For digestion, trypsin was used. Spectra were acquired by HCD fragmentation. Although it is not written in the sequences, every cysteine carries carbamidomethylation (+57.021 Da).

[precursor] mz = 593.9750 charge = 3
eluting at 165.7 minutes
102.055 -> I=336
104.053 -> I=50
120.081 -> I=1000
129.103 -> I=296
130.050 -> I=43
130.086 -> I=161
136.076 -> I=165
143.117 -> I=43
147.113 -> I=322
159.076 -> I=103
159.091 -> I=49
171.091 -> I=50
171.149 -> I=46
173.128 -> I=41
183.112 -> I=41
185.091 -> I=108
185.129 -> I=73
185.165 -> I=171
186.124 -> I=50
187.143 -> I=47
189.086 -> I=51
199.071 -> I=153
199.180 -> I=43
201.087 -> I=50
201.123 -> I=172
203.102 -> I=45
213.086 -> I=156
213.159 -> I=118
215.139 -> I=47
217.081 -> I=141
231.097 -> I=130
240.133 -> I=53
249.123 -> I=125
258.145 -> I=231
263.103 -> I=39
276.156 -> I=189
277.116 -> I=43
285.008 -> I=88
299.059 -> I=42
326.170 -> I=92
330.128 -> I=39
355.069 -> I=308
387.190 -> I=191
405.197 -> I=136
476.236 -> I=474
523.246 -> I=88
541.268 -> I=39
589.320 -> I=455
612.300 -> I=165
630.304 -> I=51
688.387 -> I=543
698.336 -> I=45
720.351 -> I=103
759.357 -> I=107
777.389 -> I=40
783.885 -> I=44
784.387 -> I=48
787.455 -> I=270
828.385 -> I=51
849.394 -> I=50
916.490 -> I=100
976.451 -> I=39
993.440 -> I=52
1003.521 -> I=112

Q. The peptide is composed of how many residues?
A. Peptide length = 17 residues.

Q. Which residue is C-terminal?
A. It is lysine (K).

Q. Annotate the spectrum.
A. 102.055: a1 | 120.081: immonium F | 129.103: y1-H2O | 130.086: y1-NH3 | 147.113: y1 | 159.076: internal-GT | 185.129: internal-LA | 185.165: internal-VL-CO | 187.143: internal-TL-CO | 189.086: internal-SE-CO | 199.071: internal-SE-H2O | 201.087: internal-AE | 203.102: y3²⁺ | 213.086: b2-H2O | 213.159: internal-VL | 215.139: internal-TL | 217.081: internal-SE | 231.097: b2 | 258.145: y2-H2O | 276.156: y2 | 326.170: b3-H2O | 330.128: internal-AEE | 387.190: y3-H2O | 405.197: y3 | 476.236: y4 | 541.268: b6-H2O | 589.320: y5 | 612.300: b7-H2O | 630.304: b7 | 688.387: y6 | 759.357: b8-H2O | 777.389: b8 | 787.455: y7 | 916.490: y8 | 993.440: b10 | 1003.521: y9

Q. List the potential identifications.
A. ETLGTGAFSEVVLAEEK
Reliability: 99%

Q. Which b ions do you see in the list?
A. b2, b7, b8 and b10.

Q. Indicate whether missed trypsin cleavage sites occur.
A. The peptide contains none.

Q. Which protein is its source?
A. Calcium/calmodulin-dependent protein kinase type 1D (CAMK1D, Q8IU85), residues 27 to 43.